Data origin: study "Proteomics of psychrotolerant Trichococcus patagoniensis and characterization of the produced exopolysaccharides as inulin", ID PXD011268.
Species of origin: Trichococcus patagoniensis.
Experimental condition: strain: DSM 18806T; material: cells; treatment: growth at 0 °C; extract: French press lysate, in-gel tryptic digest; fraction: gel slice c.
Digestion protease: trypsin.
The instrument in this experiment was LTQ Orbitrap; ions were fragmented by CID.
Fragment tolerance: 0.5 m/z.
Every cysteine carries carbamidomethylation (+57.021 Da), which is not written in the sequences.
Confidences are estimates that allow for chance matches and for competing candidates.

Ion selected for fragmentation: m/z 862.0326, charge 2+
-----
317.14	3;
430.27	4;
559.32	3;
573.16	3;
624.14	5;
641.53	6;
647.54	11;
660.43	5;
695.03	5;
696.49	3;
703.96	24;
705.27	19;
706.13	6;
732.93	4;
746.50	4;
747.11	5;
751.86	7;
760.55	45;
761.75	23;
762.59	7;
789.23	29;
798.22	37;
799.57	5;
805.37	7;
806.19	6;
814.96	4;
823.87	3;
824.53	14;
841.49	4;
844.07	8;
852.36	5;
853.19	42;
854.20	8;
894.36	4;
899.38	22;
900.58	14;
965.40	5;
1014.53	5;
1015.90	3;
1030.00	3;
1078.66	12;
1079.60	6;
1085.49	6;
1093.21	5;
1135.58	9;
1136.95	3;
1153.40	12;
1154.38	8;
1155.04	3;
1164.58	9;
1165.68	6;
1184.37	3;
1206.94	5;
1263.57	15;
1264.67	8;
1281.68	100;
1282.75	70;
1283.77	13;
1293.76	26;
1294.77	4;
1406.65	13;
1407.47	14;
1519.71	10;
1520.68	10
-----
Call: LSLKPVADRLAELLGK
Reliability: confident, 99%
Competing matches: none
Modified residues: none
Elemental formula: C78H139N21O22
Monoisotopic mass: 1722.0404 Da
Mass error: +6.0 ppm
Intensity explained: 65%
Cleavages seen: 11 of 15
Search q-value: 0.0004
Source protein: Phosphoglycerate kinase (pgk, A0A2T5IN96)
Position in protein: 72-87
Protein's organism: Trichococcus patagoniensis
Measured neutral mass: 1722.051 Da
Residues the ladder does not order: S2-L3, P5-V6, R9-A11
Peak identities: 317.14 [y3+] | 430.27 [y4+] | 559.32 [y5+] | 641.53 [y12++] | 647.54 [b12++] | 703.96 [b13++] | 705.27 [y13++] | 760.55 [b14++] | 789.23 [b15++] | 805.37 [y15++] | 824.53 [b8+] | 853.19 [precursor-H2O++] | 899.38 [y8+] | 1014.53 [y9+] | 1085.49 [y10+] | 1164.58 [b11+] | 1165.68 [b11+ 13C] | 1263.57 [y12-H2O+] | 1281.68 [y12+] | 1282.75 [y12+ 13C] | 1293.76 [b12+] | 1294.77 [b12+ 13C] | 1406.65 [b13+] | 1407.47 [b13+ 13C] | 1519.71 [b14+] | 1520.68 [b14+ 13C]